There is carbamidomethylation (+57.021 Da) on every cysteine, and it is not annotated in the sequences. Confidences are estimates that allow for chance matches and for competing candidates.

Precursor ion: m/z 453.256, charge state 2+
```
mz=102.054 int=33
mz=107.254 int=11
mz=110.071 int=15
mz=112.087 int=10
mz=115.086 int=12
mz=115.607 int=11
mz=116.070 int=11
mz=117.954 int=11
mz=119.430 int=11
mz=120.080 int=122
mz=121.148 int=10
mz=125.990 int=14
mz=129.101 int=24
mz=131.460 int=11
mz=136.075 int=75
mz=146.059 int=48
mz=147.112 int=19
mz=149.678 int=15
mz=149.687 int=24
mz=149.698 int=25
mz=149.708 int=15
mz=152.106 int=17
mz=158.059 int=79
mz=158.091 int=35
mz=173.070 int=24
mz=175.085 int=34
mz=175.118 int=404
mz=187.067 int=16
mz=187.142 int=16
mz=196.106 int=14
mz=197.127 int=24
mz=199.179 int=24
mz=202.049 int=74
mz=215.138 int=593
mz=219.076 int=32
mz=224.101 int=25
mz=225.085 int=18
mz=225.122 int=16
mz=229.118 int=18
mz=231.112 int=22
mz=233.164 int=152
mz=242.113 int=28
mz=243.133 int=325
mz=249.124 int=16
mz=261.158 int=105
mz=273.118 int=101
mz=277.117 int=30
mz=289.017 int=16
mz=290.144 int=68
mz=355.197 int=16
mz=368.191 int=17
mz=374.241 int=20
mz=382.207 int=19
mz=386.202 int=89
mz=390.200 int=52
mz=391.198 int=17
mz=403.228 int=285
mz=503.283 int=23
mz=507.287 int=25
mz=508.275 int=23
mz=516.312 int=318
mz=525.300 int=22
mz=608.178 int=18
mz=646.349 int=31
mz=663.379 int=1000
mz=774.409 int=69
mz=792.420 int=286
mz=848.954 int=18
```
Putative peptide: LEFIIN(deam)R
Estimated confidence: 99%
Chemical formula: C42H68N10O12
Monoisotopic mass: 904.5018 Da
Matched intensity: 81%
Bond coverage: 6 of 6
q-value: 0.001
Order taken from the database: none
Ion assignments: y1 at 175.118 | y2 at 290.144 | y3 at 403.228 | y4 at 516.312 | y5 at 663.379 | y6 at 792.420 | b2 at 243.133 | b3 at 390.200 | b4 at 503.283 | y1-NH3 at 158.091 | y2-NH3 at 273.118 | y3-NH3 at 386.202 | y5-NH3 at 646.349 | y6-H2O at 774.409 | b2-H2O at 225.122 | a2 at 215.138 | int IN(deam) at 229.118 | int FI-CO at 233.164 | int EF-CO at 249.124 | int FI at 261.158 | int EF at 277.117 | int FII at 374.241 | imm(E) at 102.054 | imm(R-NH3) at 112.087 | imm(F) at 120.080

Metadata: Protease used: trypsin. Fragmentation by HCD; spectra measured on Orbitrap Fusion Lumos.